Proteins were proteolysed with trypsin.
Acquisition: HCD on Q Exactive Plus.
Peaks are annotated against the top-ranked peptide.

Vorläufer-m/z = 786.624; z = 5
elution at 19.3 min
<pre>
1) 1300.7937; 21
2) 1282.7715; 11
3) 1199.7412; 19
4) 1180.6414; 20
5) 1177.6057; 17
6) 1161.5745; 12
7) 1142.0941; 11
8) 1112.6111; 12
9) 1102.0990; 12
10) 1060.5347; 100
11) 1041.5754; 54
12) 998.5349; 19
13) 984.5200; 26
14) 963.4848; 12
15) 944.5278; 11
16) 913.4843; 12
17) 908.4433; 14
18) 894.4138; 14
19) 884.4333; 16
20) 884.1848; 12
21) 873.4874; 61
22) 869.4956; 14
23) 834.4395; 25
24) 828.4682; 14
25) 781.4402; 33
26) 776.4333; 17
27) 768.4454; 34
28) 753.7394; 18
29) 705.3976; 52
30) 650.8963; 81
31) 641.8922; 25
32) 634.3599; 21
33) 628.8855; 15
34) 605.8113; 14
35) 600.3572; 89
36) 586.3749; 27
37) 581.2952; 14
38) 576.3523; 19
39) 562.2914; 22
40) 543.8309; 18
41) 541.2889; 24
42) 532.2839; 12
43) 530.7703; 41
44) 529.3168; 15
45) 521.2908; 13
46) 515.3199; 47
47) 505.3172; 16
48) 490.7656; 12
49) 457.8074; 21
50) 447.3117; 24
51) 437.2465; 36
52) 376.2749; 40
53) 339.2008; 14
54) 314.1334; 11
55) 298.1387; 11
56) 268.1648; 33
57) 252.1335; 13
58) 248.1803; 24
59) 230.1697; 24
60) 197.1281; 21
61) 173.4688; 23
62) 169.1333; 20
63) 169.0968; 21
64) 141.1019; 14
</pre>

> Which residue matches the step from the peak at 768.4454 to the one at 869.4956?
Between the peaks lies a gap of 101.0502, matching threonine (T), for which the residue mass is 101.0477.

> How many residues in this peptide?
Number of residues: 33.

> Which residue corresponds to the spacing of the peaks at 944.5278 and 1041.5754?
The spacing comes out at 97.0476. That corresponds to proline (P), residue mass 97.0528.

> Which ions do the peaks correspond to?
376.2749 [y1 +K[+229.1629]], 447.3117 [y2 +A], 576.3523 [y3 +E], 705.3976 [y4 +E], 776.4333 [y5 +A], 873.4874 [y6 +P], 437.2465 [y6^2], 944.5278 [y7 +A], 1041.5754 [y8 +P], 521.2908 [y8^2], 1112.6111 [y9 +A], 529.3168 [b3 +[+229.1629]-VEA], 600.3572 [b4 +A], 768.4454 [b6 +PA], 869.4956 [b7 +T], 998.5349 [b8 +E], 1142.0941 [b18^2], 1177.6057 [b19^2 +A], 268.1648 [int APV], 298.1387 [int EAP], 339.2008 [int PVAA], 913.4843 [int PAK[+229.1629]EEE], 230.1697 [intact tag]

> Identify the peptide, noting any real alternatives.
[+229.1629]-VEAAPATETEAAPAK[+229.1629]EEEAPVPVAAPAPAEEAK[+229.1629]
How sure: 99%

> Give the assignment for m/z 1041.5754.
m/z 1041.5754 corresponds to y8, i.e. the last 8 residues (PAPAEEAK), charge 1+.

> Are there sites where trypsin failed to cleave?
1 found, after K15.

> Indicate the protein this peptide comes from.
Uncharacterized protein (CTHT_0052820, G0SDS5, Chaetomium thermophilum), residues 2952 to 2984.